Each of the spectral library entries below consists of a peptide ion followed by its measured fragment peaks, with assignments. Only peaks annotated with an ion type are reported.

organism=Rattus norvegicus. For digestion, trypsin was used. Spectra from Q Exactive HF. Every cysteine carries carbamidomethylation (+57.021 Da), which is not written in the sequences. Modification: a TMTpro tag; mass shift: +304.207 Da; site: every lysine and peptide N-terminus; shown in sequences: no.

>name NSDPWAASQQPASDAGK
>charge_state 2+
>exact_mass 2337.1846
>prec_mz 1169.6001
MZ & intensity [%] & label \\
305.214 & 6 & intact tag \\
419.257 & 11 & b1 \\
451.320 & 8 & y1 \\
506.289 & 6 & b2 \\
508.341 & 16 & y2 \\
579.378 & 27 & y3 \\
621.316 & 100 & b3 \\
694.405 & 10 & y4 \\
718.368 & 4 & b4 \\
781.437 & 15 & y5 \\
876.453 & 11 & a5 \\
904.447 & 21 & b5 \\
947.493 & 4 & a6 \\
949.527 & 87 & y7 \\
975.485 & 26 & b6 \\
1046.522 & 25 & b7 \\
1060.562 & 12 & y8-NH3 \\
1077.585 & 10 & y8 \\
1133.554 & 11 & b8 \\
1188.622 & 5 & y9-NH3 \\
1205.650 & 5 & y9 \\
1243.602 & 6 & b9-H2O \\
1261.613 & 13 & b9 \\
1292.676 & 22 & y10 \\
1345.691 & 4 & y11-H2O \\
1363.713 & 17 & y11 \\
1389.671 & 26 & b10 \\
1434.751 & 11 & y12 \\
1557.751 & 7 & b12 \\
1717.882 & 26 & y14 \\
1759.820 & 5 & b14 \\
2338.190 & 58 & parent \\
Match probability: 99%

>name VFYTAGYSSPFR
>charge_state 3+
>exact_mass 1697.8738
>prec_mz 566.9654
MZ & intensity [%] & label \\
120.081 & 38 & imm. F \\
136.076 & 100 & imm. Y \\
175.119 & 12 & y1 \\
305.214 & 11 & intact tag \\
376.288 & 10 & a1 \\
402.213 & 12 & y3-NH3 \\
404.283 & 54 & b1 \\
419.241 & 19 & y3 \\
506.272 & 18 & y4 \\
523.357 & 8 & a2 \\
551.351 & 86 & b2 \\
593.304 & 50 & y5 \\
686.420 & 12 & a3 \\
714.415 & 44 & b3 \\
756.367 & 9 & y6 \\
797.451 & 21 & b4-H2O \\
813.389 & 27 & y7 \\
815.462 & 16 & b4 \\
884.425 & 9 & y8 \\
Match probability: 99%

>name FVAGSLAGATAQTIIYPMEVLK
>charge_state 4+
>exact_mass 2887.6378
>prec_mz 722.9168
MZ & intensity [%] & label \\
136.076 & 24 & imm. Y \\
201.105 & 14 & int. PM-CO \\
212.103 & 11 & int. QT-H2O \\
229.101 & 16 & int. PM \\
230.113 & 9 & int. QT \\
283.140 & 15 & int. TAQ-H2O \\
301.151 & 9 & int. TAQ \\
358.144 & 35 & int. PME \\
451.320 & 99 & y1 \\
452.284 & 12 & b1 \\
457.211 & 12 & int. PMEV \\
521.207 & 7 & int. YPME \\
551.351 & 28 & b2 \\
564.404 & 93 & y2 \\
622.388 & 27 & b3 \\
663.472 & 32 & y3 \\
679.410 & 22 & b4 \\
748.431 & 87 & b5-H2O \\
766.442 & 100 & b5 \\
792.514 & 26 & y4 \\
861.515 & 47 & b6-H2O \\
879.526 & 51 & b6 \\
923.555 & 14 & y5 \\
950.563 & 68 & b7 \\
1007.584 & 44 & b8 \\
1020.608 & 90 & y6 \\
1078.622 & 36 & b9 \\
1161.658 & 20 & b10-H2O \\
1179.668 & 25 & b10 \\
1183.672 & 32 & y7 \\
1232.696 & 31 & b11-H2O \\
1250.707 & 7 & b11 \\
1296.756 & 11 & y8 \\
1360.752 & 12 & b12-H2O \\
1461.802 & 49 & b13-H2O \\
1479.812 & 21 & b13 \\
1574.883 & 14 & b14-H2O \\
1687.968 & 8 & b15-H2O \\
Match probability: 99%